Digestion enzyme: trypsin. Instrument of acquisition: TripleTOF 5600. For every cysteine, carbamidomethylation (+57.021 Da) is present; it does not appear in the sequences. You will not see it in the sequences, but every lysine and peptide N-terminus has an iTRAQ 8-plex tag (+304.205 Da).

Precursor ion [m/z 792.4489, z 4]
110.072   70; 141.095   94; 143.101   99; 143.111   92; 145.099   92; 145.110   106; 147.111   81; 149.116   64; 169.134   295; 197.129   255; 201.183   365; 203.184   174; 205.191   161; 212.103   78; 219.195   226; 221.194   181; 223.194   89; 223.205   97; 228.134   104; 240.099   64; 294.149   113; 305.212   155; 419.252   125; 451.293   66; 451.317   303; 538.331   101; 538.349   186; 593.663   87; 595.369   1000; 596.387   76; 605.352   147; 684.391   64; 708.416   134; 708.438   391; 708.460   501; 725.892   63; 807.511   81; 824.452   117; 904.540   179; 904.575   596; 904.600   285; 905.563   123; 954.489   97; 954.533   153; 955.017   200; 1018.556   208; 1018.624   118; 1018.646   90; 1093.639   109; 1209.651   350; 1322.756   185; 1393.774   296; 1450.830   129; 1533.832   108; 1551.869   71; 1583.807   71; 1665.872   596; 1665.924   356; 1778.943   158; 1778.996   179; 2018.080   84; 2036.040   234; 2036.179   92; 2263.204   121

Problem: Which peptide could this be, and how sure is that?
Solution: NQKDDLAGTNLEQINPVLGSK
Confidence in the match: almost certain, 99%

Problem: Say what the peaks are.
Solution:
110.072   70 n/a; 141.095   94 n/a; 143.101   99 n/a; 143.111   92 n/a; 145.099   92 n/a; 145.110   106 n/a; 147.111   81 n/a; 149.116   64 n/a; 169.134   295 int PV-CO; 197.129   255 int PV; 201.183   365 n/a; 203.184   174 n/a; 205.191   161 n/a; 212.103   78 int NP; 219.195   226 n/a; 221.194   181 n/a; 223.194   89 n/a; 223.205   97 n/a; 228.134   104 int NL; 240.099   64 n/a; 294.149   113 n/a; 305.212   155 tag ion; 419.252   125 b1; 451.293   66 n/a; 451.317   303 y1; 538.331   101 n/a; 538.349   186 y2; 593.663   87 n/a; 595.369   1000 y3; 596.387   76 n/a; 605.352   147 n/a; 684.391   64 n/a; 708.416   134 n/a; 708.438   391 n/a; 708.460   501 y4; 725.892   63 n/a; 807.511   81 y5; 824.452   117 b10-H2O^2+; 904.540   179 n/a; 904.575   596 y6; 904.600   285 n/a; 905.563   123 n/a; 954.489   97 n/a; 954.533   153 b12^2+; 955.017   200 n/a; 1018.556   208 b13^2+; 1018.624   118 y7; 1018.646   90 n/a; 1093.639   109 n/a; 1209.651   350 b5; 1322.756   185 b6; 1393.774   296 b7; 1450.830   129 b8; 1533.832   108 b9-H2O; 1551.869   71 b9; 1583.807   71 n/a; 1665.872   596 n/a; 1665.924   356 b10; 1778.943   158 n/a; 1778.996   179 b11; 2018.080   84 b13-H2O; 2036.040   234 n/a; 2036.179   92 n/a; 2263.204   121 b15

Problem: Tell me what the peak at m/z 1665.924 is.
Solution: For m/z 1665.924, the assignment is b10: the first 10 residues (NQKDDLAGTN), charge 1+.

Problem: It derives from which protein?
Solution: Glycosyl hydrolase family 13 catalytic domain-containing protein (SLC3A2, A0ABI8A966), residues 169 to 189.

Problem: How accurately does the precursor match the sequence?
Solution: Calculated m/z 792.4513 implies an error of -3.1 ppm.

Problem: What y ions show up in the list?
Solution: y1, y2, y3, y4, y5, y6 and y7.